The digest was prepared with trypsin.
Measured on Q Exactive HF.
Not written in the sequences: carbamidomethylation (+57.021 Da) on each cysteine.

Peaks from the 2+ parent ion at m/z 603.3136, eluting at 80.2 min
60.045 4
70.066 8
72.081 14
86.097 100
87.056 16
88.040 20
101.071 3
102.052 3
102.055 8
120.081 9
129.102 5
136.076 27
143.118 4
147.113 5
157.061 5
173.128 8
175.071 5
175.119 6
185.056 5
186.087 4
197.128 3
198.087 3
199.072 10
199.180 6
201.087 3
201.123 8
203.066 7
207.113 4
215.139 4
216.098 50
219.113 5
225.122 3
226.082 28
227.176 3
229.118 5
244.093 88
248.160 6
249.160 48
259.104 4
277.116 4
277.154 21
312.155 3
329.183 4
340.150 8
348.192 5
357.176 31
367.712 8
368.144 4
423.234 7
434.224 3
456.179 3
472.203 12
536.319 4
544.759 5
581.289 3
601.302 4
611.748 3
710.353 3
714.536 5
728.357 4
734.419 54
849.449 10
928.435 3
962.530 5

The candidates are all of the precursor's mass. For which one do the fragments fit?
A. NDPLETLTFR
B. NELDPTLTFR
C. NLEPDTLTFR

B

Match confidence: 99%
Matched peaks: 175.119 y1 | 423.234 y3 | 536.319 y4 | 734.419 y6 | 367.712 y6^2 | 849.449 y7 | 962.530 y8 | 244.093 b2 | 357.176 b3 | 472.203 b4 | 226.082 b2-H2O | 340.150 b3-NH3 | 87.056 a1 | 216.098 a2 | 329.183 a3 | 197.128 internal-TL-H2O | 201.123 internal-LD-CO | 215.139 internal-TL | 229.118 internal-LD | 70.066 P immonium | 86.097 L/I immonium | 88.040 D immonium | 102.055 E immonium | 120.081 F immonium